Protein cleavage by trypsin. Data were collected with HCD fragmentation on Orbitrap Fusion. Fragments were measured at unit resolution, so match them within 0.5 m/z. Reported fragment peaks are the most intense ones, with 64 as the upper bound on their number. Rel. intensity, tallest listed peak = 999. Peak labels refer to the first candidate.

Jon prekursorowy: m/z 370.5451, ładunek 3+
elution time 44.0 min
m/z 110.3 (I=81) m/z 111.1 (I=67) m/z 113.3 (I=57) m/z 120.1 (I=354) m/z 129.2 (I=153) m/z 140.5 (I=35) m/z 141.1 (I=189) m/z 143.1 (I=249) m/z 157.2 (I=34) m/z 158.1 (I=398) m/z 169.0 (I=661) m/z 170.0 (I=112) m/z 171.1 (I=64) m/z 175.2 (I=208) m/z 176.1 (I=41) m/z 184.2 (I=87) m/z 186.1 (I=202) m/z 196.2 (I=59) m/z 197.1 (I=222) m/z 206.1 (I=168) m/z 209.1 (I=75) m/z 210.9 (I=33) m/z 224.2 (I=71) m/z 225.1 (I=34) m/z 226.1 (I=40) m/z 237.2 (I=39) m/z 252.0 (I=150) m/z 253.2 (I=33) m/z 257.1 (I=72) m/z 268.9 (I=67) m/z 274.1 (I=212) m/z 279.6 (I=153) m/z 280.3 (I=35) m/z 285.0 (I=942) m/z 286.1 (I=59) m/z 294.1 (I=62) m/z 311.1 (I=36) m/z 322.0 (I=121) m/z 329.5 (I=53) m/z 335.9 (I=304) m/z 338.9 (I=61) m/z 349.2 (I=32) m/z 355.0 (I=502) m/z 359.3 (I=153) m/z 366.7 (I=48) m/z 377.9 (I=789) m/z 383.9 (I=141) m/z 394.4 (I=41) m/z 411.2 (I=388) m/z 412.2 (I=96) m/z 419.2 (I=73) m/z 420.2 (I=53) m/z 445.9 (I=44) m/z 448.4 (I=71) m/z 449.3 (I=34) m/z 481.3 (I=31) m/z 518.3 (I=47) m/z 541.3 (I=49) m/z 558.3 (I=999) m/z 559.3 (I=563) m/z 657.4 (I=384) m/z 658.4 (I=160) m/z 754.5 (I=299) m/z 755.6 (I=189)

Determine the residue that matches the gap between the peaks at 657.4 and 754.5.
With a residue mass of 97.1, proline (P) matches the gap of 97.1.

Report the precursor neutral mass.
In daltons, 1108.613, from (m/z − 1.00728) × 3.

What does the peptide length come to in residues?
Peptide length = 10 residues.

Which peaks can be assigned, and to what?
imm F (120.1), a2 (158.1), b2-NH3 (169.0), y1 (175.2), b2 (186.1), y3²⁺ (206.1), b3-NH3 (226.1), y2-NH3 (257.1), y2 (274.1), y5²⁺ (329.5), y6²⁺ (377.9), y3 (411.2), y3 isotope (412.2), y4-NH3 (541.3), y4 (558.3), y5 (657.4), y5 isotope (658.4), y6 (754.5), y6 isotope (755.6)

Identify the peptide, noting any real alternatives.
NAGIPVFHVR (prob. 99%)

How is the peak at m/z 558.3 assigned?
At m/z 558.3: y4, corresponding to the last 4 residues (FHVR), charge 1+.

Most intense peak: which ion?
The signal at m/z 558.3 corresponds to y4, namely the last 4 residues (FHVR), charge 1+.

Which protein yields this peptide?
Putative Isochorismatase hydrolase (TK0001_1673, A0A2N9ALQ6), residues 60 to 69; it is shared, with other genes numbering 2.

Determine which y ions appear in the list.
y1, y2, y3, y4, y5 and y6.